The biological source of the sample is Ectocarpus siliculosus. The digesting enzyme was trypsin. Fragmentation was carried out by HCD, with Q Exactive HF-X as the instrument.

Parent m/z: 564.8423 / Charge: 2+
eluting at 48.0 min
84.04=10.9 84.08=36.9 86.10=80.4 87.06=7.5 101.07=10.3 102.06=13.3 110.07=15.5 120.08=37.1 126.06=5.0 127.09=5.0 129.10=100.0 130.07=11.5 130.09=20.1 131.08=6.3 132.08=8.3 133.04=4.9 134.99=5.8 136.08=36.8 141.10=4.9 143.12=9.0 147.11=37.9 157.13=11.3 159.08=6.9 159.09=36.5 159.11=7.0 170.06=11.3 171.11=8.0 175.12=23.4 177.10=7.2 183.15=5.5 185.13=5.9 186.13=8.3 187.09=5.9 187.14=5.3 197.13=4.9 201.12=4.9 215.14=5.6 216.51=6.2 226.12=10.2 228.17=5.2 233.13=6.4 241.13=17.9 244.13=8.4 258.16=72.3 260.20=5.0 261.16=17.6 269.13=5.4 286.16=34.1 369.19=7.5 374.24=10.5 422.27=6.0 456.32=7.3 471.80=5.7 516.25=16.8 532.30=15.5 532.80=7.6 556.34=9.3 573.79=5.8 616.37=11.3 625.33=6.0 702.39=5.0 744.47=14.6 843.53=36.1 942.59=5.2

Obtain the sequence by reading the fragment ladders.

The precursor ion (m/z 564.8423, charge 2+) has a neutral mass of 1127.670 Da.

Reading from the C-terminal end, the y series starts at water plus a proton (19.018):
y1 147.11: +128.09 = K
y2 261.16: +114.05 = N
y3 374.24: +113.08 = L/I
y5 616.37: +242.13 = perhaps E + L/I, or K + N (order unknown)
y6 744.47: +128.10 = K
y7 843.53: +99.06 = V
y8 942.59: +99.06 = V
Subtract the last y ion from the whole peptide (MH+): 186.09 = W

From these steps alone: WVVK[242.13]LNK. Mass does not tell L from I, so L stands for either.

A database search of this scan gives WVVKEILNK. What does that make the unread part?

Gap 242.13 -> EI (242.127)
Whole peptide: calculated 1127.670 Da, measured 1127.670.

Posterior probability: 0.99
Peaks accounted for:
129.10: y1-18
86.10: imm. L/I
258.16: a2
147.11: y1
84.08: imm. K-17
159.09: imm. W
843.53: y7
286.16: b2
130.09: y1-17
261.16: y2
744.47: y6
102.06: imm. E
616.37: y5
84.04: imm. E-18
374.24: y3
244.13: y2-17
87.06: imm. N
422.27: y7^2
625.33: b5-17
471.80: y8^2
228.17: int(VK)
942.59: y8